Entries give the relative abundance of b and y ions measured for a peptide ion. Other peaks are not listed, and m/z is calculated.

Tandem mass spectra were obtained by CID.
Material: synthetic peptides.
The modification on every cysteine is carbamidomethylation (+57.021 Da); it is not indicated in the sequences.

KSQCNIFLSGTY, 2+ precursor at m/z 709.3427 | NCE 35
618.81 / 100 b11 2+
991.50 / 60 b8
1078.54 / 35 b9
731.35 / 33 b6
687.33 / 32 y6
878.42 / 26 b7
540.27 / 23 y5
427.18 / 14 y4
1135.56 / 14 b10
340.15 / 8 y3
283.13 / 6 y2
1236.60 / 4 b11
504.22 / 2 b4
568.28 / 2 b10 2+
1074.49 / 2 y9
800.42 / 2 y7
496.26 / 1 b8 2+
914.46 / 1 y8
344.19 / 1 b3
1202.55 / 1 y10
439.71 / 1 b7 2+

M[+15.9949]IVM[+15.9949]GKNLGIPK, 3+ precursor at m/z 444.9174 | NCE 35
536.81 / 100 y10 2+
414.27 / 22 y4
593.35 / 17 y11 2+
593.82 / 17 b11 2+
487.28 / 14 y9 2+
244.17 / 11 y2
261.13 / 7 b2
413.76 / 5 y8 2+
545.29 / 4 b10 2+
460.24 / 4 b8 2+
360.20 / 4 b3
527.36 / 3 y5
641.40 / 3 y6
488.75 / 3 b9 2+
357.25 / 3 y3
346.68 / 2 b6 2+
385.25 / 2 y7 2+
321.20 / 1 y6 2+
147.11 / 1 y1
692.35 / 1 b6
507.23 / 1 b4
564.25 / 1 b5
976.50 / 1 b9
264.18 / 1 y5 2+
806.39 / 1 b7
826.51 / 1 y8
1089.58 / 1 b10
179.13 / 1 y3 2+
973.55 / 1 y9
769.49 / 1 y7

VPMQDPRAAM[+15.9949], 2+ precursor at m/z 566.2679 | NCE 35
516.73 / 100 y9 2+
561.28 / 33 y5
935.41 / 16 y8
804.37 / 12 y7
676.31 / 11 y6
468.21 / 9 y8 2+
571.25 / 8 b5
483.74 / 7 b9 2+
456.23 / 7 b4
966.48 / 5 b9
197.13 / 4 b2
328.17 / 3 b3
895.45 / 3 b8
308.13 / 2 y3
237.09 / 2 y2
166.05 / 2 y1
448.23 / 1 b8 2+
402.69 / 1 y7 2+
464.23 / 1 y4
1032.46 / 1 y9
824.41 / 1 b7
281.14 / 1 y5 2+
412.71 / 1 b7 2+
668.31 / 1 b6